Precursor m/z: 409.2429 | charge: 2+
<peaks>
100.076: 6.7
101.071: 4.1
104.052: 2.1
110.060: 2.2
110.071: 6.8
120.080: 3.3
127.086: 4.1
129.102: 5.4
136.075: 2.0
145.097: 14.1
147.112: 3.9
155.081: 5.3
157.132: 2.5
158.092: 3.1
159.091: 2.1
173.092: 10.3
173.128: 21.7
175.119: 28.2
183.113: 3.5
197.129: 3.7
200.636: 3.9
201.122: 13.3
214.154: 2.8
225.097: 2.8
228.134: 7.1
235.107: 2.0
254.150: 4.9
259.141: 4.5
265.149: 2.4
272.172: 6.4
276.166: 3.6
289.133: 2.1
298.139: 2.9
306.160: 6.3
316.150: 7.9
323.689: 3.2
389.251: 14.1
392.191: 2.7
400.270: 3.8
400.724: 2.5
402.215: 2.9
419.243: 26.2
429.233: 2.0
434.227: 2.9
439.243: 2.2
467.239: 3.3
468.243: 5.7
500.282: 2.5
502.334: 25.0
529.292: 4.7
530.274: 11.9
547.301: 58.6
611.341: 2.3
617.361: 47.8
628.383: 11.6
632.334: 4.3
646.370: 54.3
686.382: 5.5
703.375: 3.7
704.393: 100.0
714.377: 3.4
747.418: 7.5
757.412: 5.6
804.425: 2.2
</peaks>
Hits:
  ISDIITR (99%)
Precursor mass error: +0.9 ppm | Explained intensity: 45% | Bond coverage: 6 of 6 | From protein: Chaperone protein HtpG (htpG, B2UP42) | Organism: Akkermansia muciniphila | Observed mass: 816.471 Da
Annotation: 158.09 -> y1-NH3, 173.13 -> a2, 175.12 -> y1, 183.11 -> b2-H2O, 201.12 -> b2, 259.14 -> y2-NH3, 276.17 -> y2, 298.14 -> b3-H2O, 316.15 -> b3, 389.25 -> y3, 429.23 -> b4, 502.33 -> y4, 617.36 -> y5, 686.38 -> y6-H2O, 704.39 -> y6

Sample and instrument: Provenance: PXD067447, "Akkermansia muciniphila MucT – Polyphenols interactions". The sample derives from Akkermansia muciniphila ATCC BAA-835. The sample: strain: MucT (ATCC BAA-835); material: cells; medium: basal medium; treatment: vehicle control; time: 21 h. Proteolytic enzyme: trypsin. The instrument in this experiment was Orbitrap Exploris 480; ions were fragmented by HCD.